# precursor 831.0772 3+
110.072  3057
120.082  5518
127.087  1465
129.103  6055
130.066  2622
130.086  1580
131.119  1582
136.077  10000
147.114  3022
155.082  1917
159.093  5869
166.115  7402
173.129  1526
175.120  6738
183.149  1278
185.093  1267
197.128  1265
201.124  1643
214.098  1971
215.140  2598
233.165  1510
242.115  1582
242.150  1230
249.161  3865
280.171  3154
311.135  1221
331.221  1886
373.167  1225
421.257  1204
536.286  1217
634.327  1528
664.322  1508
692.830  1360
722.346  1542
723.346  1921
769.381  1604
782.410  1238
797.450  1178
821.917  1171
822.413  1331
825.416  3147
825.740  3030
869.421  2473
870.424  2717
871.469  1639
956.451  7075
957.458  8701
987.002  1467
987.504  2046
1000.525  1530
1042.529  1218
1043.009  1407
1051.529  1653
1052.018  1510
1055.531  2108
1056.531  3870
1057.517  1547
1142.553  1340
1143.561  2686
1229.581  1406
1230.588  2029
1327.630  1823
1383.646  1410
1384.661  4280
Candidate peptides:
1. WWQSQNDVNPVSLQLDLDRR plus a sodium ion in place of a proton (+21.982 Da), site not determined (0.30)
Peak annotations: 159.093 [imm(W)]; 166.115 [y2^2+]; 175.120 [y1]; 280.171 [y4^2+]; 331.221 [y2]; 373.167 [b2]; 987.002 [y17-H2O^2+]; 987.504 [y17-NH3^2+]; 1051.529 [y18-NH3^2+]

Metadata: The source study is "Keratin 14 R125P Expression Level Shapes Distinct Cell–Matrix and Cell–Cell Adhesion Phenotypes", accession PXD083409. Taxon: Homo sapiens. Recorded for this sample: material: integrin adhesion complexes from keratinocytes; time: 72 h culture; extract: DTBP-crosslinked integrin adhesion complex isolation, in-gel trypsin digestion. Digestion: trypsin. Analysis was carried out on Q Exactive HF.